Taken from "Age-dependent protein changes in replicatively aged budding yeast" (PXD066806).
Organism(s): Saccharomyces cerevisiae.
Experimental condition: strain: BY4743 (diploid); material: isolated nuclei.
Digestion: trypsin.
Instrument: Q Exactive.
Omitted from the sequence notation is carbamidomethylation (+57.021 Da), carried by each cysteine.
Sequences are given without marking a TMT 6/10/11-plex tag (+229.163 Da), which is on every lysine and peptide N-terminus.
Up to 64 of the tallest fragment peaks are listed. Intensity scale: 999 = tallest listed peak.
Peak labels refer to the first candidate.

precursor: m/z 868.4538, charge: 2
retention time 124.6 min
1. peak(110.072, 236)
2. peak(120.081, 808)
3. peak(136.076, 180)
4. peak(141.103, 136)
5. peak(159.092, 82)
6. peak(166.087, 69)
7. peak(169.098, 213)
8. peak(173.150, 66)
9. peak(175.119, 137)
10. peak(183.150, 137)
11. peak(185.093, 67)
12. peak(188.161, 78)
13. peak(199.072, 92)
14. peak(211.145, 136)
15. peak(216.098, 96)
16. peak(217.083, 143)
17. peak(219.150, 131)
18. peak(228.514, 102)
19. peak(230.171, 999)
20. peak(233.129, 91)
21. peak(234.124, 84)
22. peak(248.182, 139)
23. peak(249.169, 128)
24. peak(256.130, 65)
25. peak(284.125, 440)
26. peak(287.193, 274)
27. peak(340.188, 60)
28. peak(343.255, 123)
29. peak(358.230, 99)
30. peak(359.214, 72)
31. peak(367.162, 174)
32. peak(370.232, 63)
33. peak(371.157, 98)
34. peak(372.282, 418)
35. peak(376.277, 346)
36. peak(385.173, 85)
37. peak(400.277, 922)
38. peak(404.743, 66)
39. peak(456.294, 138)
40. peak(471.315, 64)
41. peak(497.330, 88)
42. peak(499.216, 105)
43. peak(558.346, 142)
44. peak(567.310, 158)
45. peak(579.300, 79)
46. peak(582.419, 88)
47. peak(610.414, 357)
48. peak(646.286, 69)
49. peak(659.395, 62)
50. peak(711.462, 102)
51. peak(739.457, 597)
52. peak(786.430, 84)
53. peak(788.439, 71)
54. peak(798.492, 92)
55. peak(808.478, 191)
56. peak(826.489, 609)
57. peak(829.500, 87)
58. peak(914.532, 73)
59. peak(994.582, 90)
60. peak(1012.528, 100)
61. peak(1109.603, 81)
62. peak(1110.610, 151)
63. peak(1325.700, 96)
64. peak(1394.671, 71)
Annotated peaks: 166.09: y(1) +F; 287.19: b(1) +G; 400.28: b(2) +I; 497.33: b(3) +P; 610.41: b(4) +L; 739.46: b(5) +E; 826.49: b(6) +S; 994.58: b(8) +PA; 1109.60: b(9) +D; 808.48: b(6)-H2O; 372.28: a(2); 582.42: a(4); 711.46: a(5); 798.49: a(6); 256.13: int. SPA; 284.13: int. PAD; 340.19: int. PLE; 371.16: int. SPAD; 385.17: int. ESPA; 499.22: int. PADTN; 646.29: int. PADTNF; 120.08: F immonium; 230.17: tag ion
Candidates:
#1 GIPLESPADTNFVF 99%
Formula: C78[13C]4H123N16[15N]O24
Monoisotopic mass: 1734.9031 Da
Error: -5.8 ppm
Intensity explained: 58%
Backbone bonds with an ion: 9 of 13
From protein: Low specificity L-threonine aldolase (GLY1, P37303)
Species: Saccharomyces cerevisiae
Specificity: one end was not made by the enzyme
Residues the ladder does not order: P7-A8, T10-V13